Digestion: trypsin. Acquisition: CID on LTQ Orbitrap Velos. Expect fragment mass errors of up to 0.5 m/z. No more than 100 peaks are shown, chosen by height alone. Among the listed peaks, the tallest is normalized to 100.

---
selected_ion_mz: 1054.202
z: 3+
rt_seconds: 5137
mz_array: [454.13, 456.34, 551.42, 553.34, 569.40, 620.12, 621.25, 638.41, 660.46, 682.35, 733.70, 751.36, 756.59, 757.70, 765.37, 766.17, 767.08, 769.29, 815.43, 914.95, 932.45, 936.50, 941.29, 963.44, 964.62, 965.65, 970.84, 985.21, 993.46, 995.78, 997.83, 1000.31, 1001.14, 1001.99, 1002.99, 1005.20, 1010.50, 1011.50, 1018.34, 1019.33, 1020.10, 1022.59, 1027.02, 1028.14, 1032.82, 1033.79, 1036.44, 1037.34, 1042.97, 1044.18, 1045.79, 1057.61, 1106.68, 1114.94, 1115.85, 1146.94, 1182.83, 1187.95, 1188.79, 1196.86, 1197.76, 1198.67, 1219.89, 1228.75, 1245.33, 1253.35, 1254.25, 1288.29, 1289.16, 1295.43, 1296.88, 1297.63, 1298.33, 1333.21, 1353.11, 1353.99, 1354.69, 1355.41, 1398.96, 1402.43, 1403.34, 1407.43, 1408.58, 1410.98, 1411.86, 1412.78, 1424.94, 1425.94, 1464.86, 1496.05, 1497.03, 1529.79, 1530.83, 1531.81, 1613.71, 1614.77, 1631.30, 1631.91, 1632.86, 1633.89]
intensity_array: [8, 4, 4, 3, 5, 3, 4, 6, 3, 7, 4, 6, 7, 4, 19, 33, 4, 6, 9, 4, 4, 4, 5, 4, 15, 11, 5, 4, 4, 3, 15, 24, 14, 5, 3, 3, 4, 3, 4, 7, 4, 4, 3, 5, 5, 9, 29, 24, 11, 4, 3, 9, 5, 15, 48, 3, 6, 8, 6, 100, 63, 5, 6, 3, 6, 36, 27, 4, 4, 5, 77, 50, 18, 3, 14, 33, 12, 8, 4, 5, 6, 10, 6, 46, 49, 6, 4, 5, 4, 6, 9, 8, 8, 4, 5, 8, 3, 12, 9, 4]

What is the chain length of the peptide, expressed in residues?
Its length is 29 residues.

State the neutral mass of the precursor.
3159.584 Da, calculated as (m/z − 1.00728) × 3.

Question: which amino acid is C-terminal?
Serine (S).

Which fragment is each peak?
  456.34 b5
  551.42 b6-H2O
  569.40 b6
  765.37 y13²⁺
  815.43 y7-NH3 or y14²⁺
  932.45 b9
  964.62 y17²⁺
  997.83 y27³⁺
  1000.31 y18²⁺
  1036.44 b20²⁺
  1057.61 y19²⁺
  1114.94 y20²⁺
  1196.86 y21²⁺
  1253.35 y22²⁺
  1296.88 y23²⁺
  1353.11 y24²⁺
  1407.43 b26²⁺
  1410.98 y25²⁺
  1529.79 y13
  1530.83 y13 isotope
  1631.91 b16
  1632.86 b16 isotope

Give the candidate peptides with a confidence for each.
GLGLDLSIYDDAGNQVPLTEKEEELINKS
Est. probability: 0.99

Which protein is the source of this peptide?
DNA-directed RNA polymerase subunit beta (rpoB, Q59191), residues 1127 to 1155.

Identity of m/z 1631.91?
At m/z 1631.91: b16, corresponding to the first 16 residues (GLGLDLSIYDDAGNQV), charge 1+.

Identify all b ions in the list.
b5, b6, b9, b16, b20 and b26.

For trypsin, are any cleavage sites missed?
2, after K21 and K28.